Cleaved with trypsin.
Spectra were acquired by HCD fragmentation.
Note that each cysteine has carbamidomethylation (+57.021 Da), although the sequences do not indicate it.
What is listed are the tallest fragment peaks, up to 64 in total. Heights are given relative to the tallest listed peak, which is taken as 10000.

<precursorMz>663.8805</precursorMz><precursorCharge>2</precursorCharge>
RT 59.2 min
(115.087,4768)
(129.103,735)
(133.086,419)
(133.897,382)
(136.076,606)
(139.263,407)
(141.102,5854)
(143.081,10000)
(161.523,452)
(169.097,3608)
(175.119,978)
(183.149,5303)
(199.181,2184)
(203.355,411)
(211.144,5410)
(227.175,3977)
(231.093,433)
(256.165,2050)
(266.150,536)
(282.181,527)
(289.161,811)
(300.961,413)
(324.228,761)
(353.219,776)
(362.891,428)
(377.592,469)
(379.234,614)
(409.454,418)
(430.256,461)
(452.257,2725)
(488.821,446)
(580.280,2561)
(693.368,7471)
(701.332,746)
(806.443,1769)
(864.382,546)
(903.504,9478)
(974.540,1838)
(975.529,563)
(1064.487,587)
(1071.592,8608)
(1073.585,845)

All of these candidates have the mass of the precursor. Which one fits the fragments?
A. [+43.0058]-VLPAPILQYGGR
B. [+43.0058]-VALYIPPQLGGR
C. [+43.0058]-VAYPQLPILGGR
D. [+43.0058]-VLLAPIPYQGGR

Which one? A, [+43.0058]-VLPAPILQYGGR.

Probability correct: 99%
Assignments: y1 (175.12), y3 (289.16), y5 (580.28), y6 (693.37), y7 (806.44), y8 (903.50), y8++ (452.26), y9 (974.54), y10 (1071.59), b1 (143.08), b2 (256.17), b3 (353.22), a1 (115.09), int PA-CO (141.10), int PA (169.10), int LP-CO (183.15), int IL-CO (199.18), int LP (211.14), int IL (227.18), int PAP (266.15), int LPA (282.18), int PIL (324.23), int LPAP (379.23), imm(Y) (136.08)